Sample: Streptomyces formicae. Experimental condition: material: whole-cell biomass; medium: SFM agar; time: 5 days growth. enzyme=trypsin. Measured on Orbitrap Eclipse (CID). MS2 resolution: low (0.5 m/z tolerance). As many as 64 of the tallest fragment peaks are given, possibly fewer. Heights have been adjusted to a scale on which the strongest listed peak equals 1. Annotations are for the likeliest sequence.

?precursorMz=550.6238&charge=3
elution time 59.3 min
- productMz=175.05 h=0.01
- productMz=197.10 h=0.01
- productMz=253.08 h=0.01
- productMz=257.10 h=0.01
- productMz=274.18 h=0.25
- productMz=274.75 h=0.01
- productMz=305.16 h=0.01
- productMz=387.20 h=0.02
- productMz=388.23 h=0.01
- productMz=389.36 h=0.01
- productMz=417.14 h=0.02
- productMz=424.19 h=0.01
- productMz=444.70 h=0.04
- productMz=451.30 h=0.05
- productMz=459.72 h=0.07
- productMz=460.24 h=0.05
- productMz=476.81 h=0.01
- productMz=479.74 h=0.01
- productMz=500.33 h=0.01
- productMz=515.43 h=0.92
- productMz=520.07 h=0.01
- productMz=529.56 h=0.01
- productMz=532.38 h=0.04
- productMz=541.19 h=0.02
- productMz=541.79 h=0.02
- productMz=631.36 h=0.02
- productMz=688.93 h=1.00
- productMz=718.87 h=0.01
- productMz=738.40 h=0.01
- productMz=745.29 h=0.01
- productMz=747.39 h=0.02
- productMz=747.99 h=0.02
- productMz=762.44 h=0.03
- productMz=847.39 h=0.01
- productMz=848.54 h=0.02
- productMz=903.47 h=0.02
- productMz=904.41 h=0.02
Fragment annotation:
mz,ion
274.18,y2 +VR
444.70,y7^2
762.44,b4
688.93,b9^2
Proposed sequence: (+304.21)-AAWEDRLDDVR (confidence 99%)
Modifications: a TMTpro tag on the N-terminus
Formula: C65[13C]7H113N19[15N]2O23
Error: +0.1 ppm
Matched intensity: 46%
Backbone bonds with an ion: 2 of 10
Protein match: Alpha-1,2-mannosidase (KY5_7375, A0A291QLQ2)
Position in protein: 296-306